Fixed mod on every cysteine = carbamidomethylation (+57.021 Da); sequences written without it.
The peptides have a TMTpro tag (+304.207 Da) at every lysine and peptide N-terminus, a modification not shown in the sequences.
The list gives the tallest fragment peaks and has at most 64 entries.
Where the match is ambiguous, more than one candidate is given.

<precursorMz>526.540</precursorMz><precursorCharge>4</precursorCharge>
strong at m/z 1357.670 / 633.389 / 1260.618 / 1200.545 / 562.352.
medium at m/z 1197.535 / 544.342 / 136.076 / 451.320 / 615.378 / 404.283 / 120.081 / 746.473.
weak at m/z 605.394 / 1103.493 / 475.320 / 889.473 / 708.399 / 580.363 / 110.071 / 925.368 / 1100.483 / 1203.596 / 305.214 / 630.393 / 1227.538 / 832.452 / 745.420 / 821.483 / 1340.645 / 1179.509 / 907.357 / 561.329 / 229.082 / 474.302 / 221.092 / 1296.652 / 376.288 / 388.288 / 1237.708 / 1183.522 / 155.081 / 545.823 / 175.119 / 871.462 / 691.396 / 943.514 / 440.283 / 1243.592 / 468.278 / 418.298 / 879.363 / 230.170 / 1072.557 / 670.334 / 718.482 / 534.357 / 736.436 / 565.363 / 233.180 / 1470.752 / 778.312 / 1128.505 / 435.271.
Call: VASALPGMENVQEK, carrying a sodium ion in place of a proton (+21.982 Da) at an undetermined site
Certainty: 90%
Organism: Rattus norvegicus
Annotation:
155.081 → internal PG
305.214 → intact tag
376.288 → a1
404.283 → b1
451.320 → y1
475.320 → b2
534.357 → a3
544.342 → b3-H2O
562.352 → b3
580.363 → y2
605.394 → a4
615.378 → b4-H2O
633.389 → b4
670.334 → y9-H2O++
691.396 → y3-NH3
718.482 → a5
746.473 → b5
1072.557 → y6
1203.596 → y7
1243.592 → y8-NH3
1260.618 → y8
1296.652 → b10
1340.645 → y9-NH3
1357.670 → y9
1470.752 → y10

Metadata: Material from Rattus norvegicus was analysed. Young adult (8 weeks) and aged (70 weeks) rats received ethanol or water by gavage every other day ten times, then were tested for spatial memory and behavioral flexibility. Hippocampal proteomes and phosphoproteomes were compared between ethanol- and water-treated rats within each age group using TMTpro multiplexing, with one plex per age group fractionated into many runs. Sample conditions: material: hippocampus; time: aged (70 weeks old at start); tmt mix: ethanol gavage and water gavage rats; fraction: 4. Enzyme used for proteolysis: trypsin. Mass spectrometer: Q Exactive HF.